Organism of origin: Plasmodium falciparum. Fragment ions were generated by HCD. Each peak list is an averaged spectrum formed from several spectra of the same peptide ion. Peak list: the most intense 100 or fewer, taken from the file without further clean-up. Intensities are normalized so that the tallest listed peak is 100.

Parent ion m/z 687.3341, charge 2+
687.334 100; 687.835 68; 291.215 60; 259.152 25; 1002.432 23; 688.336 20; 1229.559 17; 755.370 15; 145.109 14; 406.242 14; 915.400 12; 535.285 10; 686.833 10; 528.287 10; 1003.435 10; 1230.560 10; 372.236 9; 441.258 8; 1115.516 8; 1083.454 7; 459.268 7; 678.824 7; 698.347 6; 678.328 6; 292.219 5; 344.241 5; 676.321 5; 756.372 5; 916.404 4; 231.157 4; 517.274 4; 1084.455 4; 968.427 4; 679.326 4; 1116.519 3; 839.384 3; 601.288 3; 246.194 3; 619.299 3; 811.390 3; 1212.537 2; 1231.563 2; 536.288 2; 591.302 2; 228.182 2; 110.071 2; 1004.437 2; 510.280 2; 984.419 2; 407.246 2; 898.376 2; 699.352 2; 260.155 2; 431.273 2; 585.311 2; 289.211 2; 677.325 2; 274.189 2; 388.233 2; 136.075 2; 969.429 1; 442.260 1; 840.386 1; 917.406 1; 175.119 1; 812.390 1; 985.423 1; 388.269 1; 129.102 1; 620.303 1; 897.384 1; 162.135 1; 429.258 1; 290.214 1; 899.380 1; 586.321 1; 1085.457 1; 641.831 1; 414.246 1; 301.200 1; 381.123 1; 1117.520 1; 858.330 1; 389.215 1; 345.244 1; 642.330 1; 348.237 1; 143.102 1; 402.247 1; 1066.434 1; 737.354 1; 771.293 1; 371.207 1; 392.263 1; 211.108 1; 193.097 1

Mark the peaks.
- 291.215: y1 +K(itraq4)
- 406.242: y2 +D
- 535.285: y3 +E
- 698.347: y4 +Y
- 755.370: y5 +G
- 915.400: y6 +C(cam)
- 1002.432: y7 +S
- 1115.516: y8 +I
- 259.152: b1 +(itraq4)-N
- 372.236: b2 +I
- 459.268: b3 +S
- 619.299: b4 +C(cam)
- 676.321: b5 +G
- 839.384: b6 +Y
- 968.427: b7 +E
- 1083.454: b8 +D
- 274.189: y1-NH3
- 388.233: y2-H2O
- 389.215: y2-NH3
- 517.274: y3-H2O
- 737.354: y5-H2O
- 897.384: y6-H2O
- 898.376: y6-NH3
- 984.419: y7-H2O
- 441.258: b3-H2O
- 601.288: b4-H2O
- 1066.434: b8-NH3
- 231.157: a1
- 344.241: a2
- 431.273: a3
- 591.302: a4
- 811.390: a6
- 678.328: precursor-H2O^2+
- 678.824: precursor-NH3^2+
- 687.334: precursor^2+
- 381.123: int. C(cam)GY
- 136.075: Imm-Y
- 145.109: intact tag
- 260.155: b1 M+1
- 292.219: y1 M+1
- 345.244: a2 M+1
- 407.246: y2 M+1
- 442.260: b3-H2O M+1
- 536.288: y3 M+1
- 620.303: b4 M+1
- 677.325: b5 M+1
- 679.326: precursor-NH3^2+ M+1
- 687.835: precursor^2+ M+1
- 688.336: precursor^2+ M+2
- 699.352: y4 M+1
- 756.372: y5 M+1
- 812.390: a6 M+1
- 840.386: b6 M+1
- 899.380: y6-NH3 M+1
- 916.404: y6 M+1
- 917.406: y6 M+2
- 969.429: b7 M+1
- 985.423: y7-H2O M+1
- 1003.435: y7 M+1
- 1004.437: y7 M+2
- 1084.455: b8 M+1
- 1085.457: b8 M+2
- 1116.519: y8 M+1
- 1117.520: y8 M+2

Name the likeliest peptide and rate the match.
(itraq4)-NISC(cam)GYEDK(itraq4)
Reliability: almost certain

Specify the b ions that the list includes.
b1, b2, b3, b4, b5, b6, b7 and b8.

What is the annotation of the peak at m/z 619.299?
The ion b4 gives the peak at m/z 619.299; it corresponds to the first 4 residues (NISC), charge 1+.